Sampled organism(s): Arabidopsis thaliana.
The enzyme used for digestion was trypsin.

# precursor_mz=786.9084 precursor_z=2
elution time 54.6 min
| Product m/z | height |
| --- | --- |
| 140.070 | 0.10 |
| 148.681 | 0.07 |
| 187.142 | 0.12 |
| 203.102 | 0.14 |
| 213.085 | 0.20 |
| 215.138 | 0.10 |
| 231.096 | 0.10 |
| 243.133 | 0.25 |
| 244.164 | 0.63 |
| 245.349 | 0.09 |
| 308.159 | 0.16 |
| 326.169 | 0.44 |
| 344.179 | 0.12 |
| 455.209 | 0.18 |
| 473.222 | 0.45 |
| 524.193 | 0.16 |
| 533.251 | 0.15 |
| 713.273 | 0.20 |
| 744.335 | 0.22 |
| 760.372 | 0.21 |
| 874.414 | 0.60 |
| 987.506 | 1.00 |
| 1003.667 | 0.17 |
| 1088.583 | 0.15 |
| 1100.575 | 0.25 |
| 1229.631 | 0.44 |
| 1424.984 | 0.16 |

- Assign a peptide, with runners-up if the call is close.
  ETIEILNNLSSDPK 0.99

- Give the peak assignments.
  int(TI-28) 187.142
a_2 203.102
b_2-18 213.085
int(TI) 215.138
b_2 231.096
int(IE) 243.133
y_2 244.164
b_3-18 326.169
b_3 344.179
b_4-18 455.209
b_4 473.222
y_5 533.251
y_7 760.372
y_8 874.414
y_9 987.506
y_10 1100.575
y_11 1229.631

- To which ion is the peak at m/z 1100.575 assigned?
  The peak at m/z 1100.575 is the ion y_10, which here means the last 10 residues (ILNNLSSDPK), charge 1+.